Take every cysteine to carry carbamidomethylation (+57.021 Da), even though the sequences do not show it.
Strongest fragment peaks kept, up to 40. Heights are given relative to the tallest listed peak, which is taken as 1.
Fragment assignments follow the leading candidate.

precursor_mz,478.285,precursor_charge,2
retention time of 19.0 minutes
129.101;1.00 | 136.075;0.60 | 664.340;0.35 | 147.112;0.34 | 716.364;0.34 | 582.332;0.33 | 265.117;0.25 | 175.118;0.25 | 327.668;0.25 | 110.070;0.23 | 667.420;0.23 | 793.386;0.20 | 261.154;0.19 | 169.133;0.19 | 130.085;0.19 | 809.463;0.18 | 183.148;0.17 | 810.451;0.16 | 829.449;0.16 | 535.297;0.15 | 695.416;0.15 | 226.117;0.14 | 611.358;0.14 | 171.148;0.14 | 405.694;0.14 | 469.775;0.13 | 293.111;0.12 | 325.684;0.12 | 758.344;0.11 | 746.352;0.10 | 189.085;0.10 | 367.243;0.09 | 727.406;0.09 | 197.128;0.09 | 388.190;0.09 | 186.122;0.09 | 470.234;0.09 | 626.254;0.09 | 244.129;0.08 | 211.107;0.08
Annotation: y1-H2O = 129.10 | y1 = 147.11 | b5 = 582.33 | a6 = 667.42 | y2 = 261.15 | y1-NH3 = 130.09 | b7 = 809.46 | b6 = 695.42 | precursor-NH3^2+ = 469.78 | b3 = 367.24 | y2-NH3 = 244.13
Proposed sequence: RPISQLNK
Confidence in the match: 95%
Modified residues: none | Calculated monoisotopic mass: 954.5611 Da | Backbone bonds with an ion: 4 of 7 | Species: Flavobacterium johnsoniae | Order not shown by the fragments: R1-I3, S4-Q5

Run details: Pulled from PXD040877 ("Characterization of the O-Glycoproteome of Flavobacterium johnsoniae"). The sample derives from Flavobacterium johnsoniae UW101. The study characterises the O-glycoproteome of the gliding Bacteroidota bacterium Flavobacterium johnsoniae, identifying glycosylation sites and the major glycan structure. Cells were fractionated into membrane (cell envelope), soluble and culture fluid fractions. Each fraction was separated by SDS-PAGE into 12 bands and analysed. Experimental condition: strain: UW101; material: soluble fraction; extract: SDS-PAGE gel bands, trypsin digest. enzyme=trypsin. Recorded on Orbitrap Fusion Lumos.